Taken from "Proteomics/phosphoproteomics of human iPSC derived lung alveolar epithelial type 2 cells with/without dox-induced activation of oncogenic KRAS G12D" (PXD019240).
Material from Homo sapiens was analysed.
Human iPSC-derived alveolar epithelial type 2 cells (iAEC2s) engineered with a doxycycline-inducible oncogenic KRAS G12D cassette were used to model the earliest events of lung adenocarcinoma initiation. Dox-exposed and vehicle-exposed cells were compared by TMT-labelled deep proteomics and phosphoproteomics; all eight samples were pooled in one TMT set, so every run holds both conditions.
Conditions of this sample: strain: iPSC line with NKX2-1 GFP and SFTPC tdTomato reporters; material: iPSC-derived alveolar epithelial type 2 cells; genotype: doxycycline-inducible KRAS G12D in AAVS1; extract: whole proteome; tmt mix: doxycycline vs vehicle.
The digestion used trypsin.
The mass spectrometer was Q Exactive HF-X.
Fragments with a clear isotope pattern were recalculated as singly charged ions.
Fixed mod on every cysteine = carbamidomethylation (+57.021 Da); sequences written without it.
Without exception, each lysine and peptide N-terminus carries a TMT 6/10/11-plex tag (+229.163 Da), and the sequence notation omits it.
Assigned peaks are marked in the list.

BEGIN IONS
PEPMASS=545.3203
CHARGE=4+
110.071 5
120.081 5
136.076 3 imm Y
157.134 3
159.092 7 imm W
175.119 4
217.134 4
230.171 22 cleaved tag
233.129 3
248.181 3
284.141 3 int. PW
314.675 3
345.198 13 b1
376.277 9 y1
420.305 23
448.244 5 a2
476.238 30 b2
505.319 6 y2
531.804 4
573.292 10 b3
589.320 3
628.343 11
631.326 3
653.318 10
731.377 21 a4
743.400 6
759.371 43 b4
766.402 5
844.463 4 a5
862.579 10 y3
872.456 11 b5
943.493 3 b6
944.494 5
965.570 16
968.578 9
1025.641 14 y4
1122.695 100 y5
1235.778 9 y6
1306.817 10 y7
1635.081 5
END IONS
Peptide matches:
  DMPWLALPYKEK (very strong)
Modified residues: only the fixed ones
Molecular formula: C95[13C]12H167N18[15N]3O24S
Explained intensity: 72%
Cleavages seen: 11 of 11
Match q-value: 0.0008
Protein match: Nucleoredoxin (NXN, Q6DKJ4)
Location: 106-117
Protein's organism: Homo sapiens
Neutral mass: 2177.252 Da